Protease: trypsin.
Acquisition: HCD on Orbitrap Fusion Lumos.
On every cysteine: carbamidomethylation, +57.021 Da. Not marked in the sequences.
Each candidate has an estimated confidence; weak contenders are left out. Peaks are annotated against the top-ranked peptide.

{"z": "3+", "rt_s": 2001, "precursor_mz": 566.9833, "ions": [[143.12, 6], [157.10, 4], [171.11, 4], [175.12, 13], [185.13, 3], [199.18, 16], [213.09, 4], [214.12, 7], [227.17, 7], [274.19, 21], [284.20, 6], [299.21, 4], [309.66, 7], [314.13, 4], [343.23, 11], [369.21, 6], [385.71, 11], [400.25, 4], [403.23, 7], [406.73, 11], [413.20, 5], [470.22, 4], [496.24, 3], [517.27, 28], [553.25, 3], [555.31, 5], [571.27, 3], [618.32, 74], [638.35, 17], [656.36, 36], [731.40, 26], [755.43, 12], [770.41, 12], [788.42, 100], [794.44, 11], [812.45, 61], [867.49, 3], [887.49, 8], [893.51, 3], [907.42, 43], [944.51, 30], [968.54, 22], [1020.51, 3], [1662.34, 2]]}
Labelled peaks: y1 +R 175.12 | y2 +V 274.19 | y3 +E 403.23 | y4 +N 517.27 | y5 +T 618.32 | y5 2+ 309.66 | y6 +L 731.40 | y7 +G 788.42 | y8 +V 887.49 | y9 +G 944.51 | b3 +KIT 343.23 | b5 +PD 555.31 | b6 +T 656.36 | b7 +V 755.43 | b8 +G 812.45 | b8 2+ 406.73 | b10 +VG 968.54 | y7-H2O 770.41 | y7-H2O 2+ 385.71 | b6-H2O 638.35 | b7-H2O 2+ 369.21 | b8-H2O 794.44 | b9-H2O 893.51 | int. GL-CO 143.12 | int. VG 157.10 | int. GL 171.11 | int. PD 213.09 | int. GVG 214.12 | int. TPD 314.13 | int. PDTV 413.20 | int. PDTVG 470.22
Suggested sequence: KITPDTVGVGLTNEVR
Reliability: near certain
Matched intensity: 85%; Cleavages seen: 12 of 15; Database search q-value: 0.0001; Neutral mass: 1697.928 Da; Residues whose order the peaks leave open: K1-T3, P4-D5